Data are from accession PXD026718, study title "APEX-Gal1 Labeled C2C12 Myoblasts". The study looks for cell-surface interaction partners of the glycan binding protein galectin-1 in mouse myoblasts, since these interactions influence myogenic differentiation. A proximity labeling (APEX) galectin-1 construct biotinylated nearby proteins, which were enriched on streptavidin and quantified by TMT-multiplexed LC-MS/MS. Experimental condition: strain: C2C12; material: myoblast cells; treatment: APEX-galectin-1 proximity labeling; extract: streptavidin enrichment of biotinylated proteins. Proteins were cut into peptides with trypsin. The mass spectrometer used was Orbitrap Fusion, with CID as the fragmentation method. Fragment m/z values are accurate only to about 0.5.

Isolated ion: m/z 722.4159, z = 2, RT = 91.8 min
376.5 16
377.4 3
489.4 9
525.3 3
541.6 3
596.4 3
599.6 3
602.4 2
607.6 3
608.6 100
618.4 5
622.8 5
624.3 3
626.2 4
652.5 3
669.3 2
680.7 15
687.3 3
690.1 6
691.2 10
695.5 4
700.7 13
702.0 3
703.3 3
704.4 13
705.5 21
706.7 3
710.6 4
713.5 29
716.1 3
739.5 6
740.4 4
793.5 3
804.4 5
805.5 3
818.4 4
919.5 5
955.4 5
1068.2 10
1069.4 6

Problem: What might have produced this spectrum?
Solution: VEPQATISEIK[TMT6plex] 99%

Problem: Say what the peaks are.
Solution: 376.5 -> y1; 377.4 -> y1 isotope; 489.4 -> y2; 525.3 -> b5; 608.6 -> y9 2+; 618.4 -> y3; 626.2 -> b6; 705.5 -> y4; 706.7 -> y4 isotope; 713.5 -> precursor-H2O 2+; 739.5 -> b7; 740.4 -> b7 isotope; 818.4 -> y5; 919.5 -> y6; 955.4 -> b9; 1068.2 -> b10; 1069.4 -> b10 isotope

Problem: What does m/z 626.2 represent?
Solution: m/z 626.2 is labelled b6, which refers to the first 6 residues (VEPQAT), charge 1+.

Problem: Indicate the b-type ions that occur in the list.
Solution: b5, b6, b7, b9 and b10.

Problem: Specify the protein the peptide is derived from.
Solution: Very-long-chain enoyl-CoA reductase (Tecr, Q9CY27), residues 23 to 33.

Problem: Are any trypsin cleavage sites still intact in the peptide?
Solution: None.